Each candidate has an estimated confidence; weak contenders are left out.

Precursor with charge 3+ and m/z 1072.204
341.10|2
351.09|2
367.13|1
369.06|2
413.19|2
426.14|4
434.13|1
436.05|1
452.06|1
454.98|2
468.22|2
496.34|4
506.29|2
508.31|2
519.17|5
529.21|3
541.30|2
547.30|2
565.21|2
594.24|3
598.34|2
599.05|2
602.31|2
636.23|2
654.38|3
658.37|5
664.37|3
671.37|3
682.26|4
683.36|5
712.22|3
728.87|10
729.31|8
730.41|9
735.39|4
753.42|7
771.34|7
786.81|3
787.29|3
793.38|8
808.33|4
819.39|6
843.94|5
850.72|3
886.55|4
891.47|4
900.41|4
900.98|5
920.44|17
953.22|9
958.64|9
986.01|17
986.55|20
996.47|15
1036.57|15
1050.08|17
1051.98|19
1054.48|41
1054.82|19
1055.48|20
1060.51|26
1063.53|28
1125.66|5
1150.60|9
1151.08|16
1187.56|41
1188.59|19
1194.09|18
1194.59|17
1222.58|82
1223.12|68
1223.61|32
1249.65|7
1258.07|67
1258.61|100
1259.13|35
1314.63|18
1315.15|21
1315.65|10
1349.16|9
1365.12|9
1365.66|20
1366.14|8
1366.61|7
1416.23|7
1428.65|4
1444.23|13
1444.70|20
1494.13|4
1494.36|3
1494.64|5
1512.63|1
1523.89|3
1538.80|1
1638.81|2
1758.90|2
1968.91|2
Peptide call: VEVGTTLAGSEVTGTQVERIPAVTGNEPGSCR
Estimated probability: 0.99
Lower-ranked matches: nothing close
Formula: C133H224N40O50S | Share of listed intensity explained: 47% | Bonds covered: 17 of 31 | Source protein: Carboxysome shell protein (BAE27_10680, A0A1E7YL28) | Residues: 192-223 | Species: Acidithiobacillus caldus | Observed mass: 3213.590 Da | Order not fixed by the main ion series: V1-E2, G4-T5, E11-V12, G14-V17, R19-I20, A22-V23, G25-E27, P28-R32
Peaks accounted for: 468.22 b(5)-18; 519.17 y(5); 594.24 y(12)(2+); 682.26 b(7)-18; 728.87 y(14)(2+); 753.42 b(8)-18; 771.34 b(8); 793.38 y(15)(2+); 819.39 y(8); 920.44 y(9); 986.01 y(19)(2+); 996.47 y(30)(3+); 1036.57 y(20)(2+); 1054.48 b(21)-18(2+) or b(21)-17(2+); 1063.53 b(21)(2+); 1125.66 b(12)-18; 1150.60 y(22)(2+); 1187.56 y(12); 1188.59 y(12) isotope; 1194.09 y(23)(2+); 1222.58 y(24)(2+); 1258.61 y(25)(2+); 1315.15 y(26)(2+); 1349.16 b(27)(2+); 1365.66 y(27)(2+); 1444.70 y(29)(2+); 1494.13 y(30)(2+); 1758.90 b(18)

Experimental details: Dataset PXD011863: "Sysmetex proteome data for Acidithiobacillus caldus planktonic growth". The analysed material came from Acidithiobacillus caldus. Part of a biomining project studying planktonic and mineral-attached (biofilm) cells of acidophilic bacteria during chalcopyrite bioleaching, alone or in combinations and inoculation orders. This dataset holds proteomes of planktonic Acidithiobacillus caldus cells. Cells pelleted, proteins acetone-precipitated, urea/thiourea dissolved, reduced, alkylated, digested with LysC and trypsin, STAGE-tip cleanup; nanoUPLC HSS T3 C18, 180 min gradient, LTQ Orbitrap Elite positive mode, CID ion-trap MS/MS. Recorded for this sample: material: planktonic cells. Digestion of the proteins employed trypsin. These spectra were measured on LTQ Orbitrap Elite. Fragment tolerance: 0.5 m/z.